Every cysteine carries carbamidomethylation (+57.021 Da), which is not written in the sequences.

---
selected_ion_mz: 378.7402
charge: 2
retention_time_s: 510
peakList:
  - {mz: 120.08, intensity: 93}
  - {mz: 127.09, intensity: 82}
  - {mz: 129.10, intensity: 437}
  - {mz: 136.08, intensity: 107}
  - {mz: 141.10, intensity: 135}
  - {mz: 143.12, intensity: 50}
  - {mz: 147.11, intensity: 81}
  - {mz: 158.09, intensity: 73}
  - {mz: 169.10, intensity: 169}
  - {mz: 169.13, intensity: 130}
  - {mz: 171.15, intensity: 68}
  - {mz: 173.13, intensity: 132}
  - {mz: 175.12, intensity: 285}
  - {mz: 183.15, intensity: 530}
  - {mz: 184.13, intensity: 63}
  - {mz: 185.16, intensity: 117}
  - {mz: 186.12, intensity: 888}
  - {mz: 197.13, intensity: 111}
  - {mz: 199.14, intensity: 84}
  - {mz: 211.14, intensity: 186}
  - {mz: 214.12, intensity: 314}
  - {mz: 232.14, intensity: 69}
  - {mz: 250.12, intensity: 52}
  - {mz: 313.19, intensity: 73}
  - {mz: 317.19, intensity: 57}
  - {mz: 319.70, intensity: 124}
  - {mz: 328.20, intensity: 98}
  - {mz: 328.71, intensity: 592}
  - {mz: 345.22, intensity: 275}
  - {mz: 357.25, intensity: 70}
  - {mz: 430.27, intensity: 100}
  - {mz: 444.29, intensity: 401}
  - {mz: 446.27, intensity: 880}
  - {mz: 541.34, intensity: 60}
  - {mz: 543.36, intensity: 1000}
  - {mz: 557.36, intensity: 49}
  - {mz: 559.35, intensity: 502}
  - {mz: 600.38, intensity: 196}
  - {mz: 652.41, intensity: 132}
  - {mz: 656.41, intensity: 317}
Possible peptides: {"NVVVLGR": "fairly confident, 95%"}
Formula: C33H61N11O9
Theoretical neutral mass: 755.4654 Da
Error: +0.6 ppm
Matched intensity: 38%
Backbone bonds with an ion: 5 of 6
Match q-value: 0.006
Protein match: methenyltetrahydrofolate cyclohydrolase (DDB_G0280291, Q54VK0)
Protein's organism: Dictyostelium discoideum
Residues the ladder does not order: N1-V2
Peak identities: 175.12 [y1], 232.14 [y2], 345.22 [y3], 444.29 [y4], 543.36 [y5], 214.12 [b2], 313.19 [b3], 158.09 [y1-NH3], 328.20 [y3-NH3], 186.12 [a2]

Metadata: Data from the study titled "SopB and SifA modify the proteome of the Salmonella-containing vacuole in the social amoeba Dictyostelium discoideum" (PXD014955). The study covers Dictyostelium discoideum and Salmonella enterica subsp. enterica serovar Typhimurium str. 14028S. Conditions of this sample: fraction: gel slice 6. The proteins were cleaved with trypsin. MS/MS on Q Exactive, fragmentation by HCD.